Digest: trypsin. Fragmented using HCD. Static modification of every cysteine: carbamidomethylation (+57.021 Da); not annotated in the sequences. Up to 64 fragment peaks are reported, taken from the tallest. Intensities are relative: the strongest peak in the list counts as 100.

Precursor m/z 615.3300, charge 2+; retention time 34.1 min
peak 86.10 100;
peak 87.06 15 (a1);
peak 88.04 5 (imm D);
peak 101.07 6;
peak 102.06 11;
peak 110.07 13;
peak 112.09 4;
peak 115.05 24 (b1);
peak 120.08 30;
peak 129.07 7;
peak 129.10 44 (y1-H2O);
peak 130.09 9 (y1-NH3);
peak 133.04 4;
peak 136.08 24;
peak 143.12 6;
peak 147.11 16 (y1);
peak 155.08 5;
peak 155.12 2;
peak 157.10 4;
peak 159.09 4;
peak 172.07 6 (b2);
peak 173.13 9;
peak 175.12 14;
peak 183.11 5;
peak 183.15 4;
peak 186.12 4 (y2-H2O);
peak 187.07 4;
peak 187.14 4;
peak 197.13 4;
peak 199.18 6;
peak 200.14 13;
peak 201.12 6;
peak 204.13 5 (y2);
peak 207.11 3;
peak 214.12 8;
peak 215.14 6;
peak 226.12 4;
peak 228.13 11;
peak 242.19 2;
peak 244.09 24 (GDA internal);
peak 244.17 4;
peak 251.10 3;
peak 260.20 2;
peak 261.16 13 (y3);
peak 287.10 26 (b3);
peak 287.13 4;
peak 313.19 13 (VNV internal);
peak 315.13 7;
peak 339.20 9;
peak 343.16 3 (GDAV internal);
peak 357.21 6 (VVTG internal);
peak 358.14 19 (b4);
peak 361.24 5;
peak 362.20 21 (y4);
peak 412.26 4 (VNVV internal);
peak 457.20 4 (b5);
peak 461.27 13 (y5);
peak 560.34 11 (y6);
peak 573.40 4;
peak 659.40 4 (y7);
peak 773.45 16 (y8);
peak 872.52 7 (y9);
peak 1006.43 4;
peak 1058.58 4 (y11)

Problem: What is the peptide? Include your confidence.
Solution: {"(carb)-AGDAVNVVVTGGK": 0.99}

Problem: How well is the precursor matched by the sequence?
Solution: Error +3.5 ppm vs. calculated m/z 615.3279.

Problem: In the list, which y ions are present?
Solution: y1, y2, y3, y4, y5, y6, y7, y8, y9 and y11.

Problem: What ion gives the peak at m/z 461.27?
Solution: Identity of m/z 461.27: y5 - the last 5 residues (VTGGK), charge 1+.